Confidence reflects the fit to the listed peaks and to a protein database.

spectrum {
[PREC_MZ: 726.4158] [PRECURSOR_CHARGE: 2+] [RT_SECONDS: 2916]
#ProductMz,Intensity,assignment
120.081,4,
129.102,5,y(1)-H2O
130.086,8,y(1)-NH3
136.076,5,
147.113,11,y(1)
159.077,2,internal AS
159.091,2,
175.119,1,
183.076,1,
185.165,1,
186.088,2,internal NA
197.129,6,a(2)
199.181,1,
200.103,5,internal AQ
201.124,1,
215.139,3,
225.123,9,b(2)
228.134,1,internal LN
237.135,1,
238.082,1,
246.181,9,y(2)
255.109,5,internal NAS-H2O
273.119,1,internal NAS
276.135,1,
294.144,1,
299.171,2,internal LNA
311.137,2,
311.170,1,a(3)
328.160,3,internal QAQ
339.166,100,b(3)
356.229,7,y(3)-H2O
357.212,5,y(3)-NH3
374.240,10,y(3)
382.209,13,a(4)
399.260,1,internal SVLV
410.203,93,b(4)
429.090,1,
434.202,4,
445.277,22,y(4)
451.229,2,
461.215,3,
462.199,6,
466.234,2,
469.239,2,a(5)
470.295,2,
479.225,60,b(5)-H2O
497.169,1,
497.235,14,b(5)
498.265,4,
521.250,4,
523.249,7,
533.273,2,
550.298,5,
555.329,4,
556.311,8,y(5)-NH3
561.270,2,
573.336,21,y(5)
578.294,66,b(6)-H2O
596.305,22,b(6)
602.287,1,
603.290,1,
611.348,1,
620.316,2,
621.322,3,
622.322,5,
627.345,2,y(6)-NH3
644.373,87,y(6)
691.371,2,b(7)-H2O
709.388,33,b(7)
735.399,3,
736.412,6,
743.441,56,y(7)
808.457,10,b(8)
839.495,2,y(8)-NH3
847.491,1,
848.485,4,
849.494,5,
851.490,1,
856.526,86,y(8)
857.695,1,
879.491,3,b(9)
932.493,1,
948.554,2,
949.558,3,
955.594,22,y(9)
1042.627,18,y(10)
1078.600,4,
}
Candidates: {"[-17.0265]-QLNASVLVAQAQVK": 0.99}
Modifications: cyclisation to pyroglutamate on the N-terminus
Molecular formula: C64H110N18O20
Explained intensity: 87%
Protein: Outer dynein arm-docking complex subunit 4 (ODAD4, Q96NG3)
Species: Homo sapiens

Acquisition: Biological source: Homo sapiens. Fragmentation: HCD.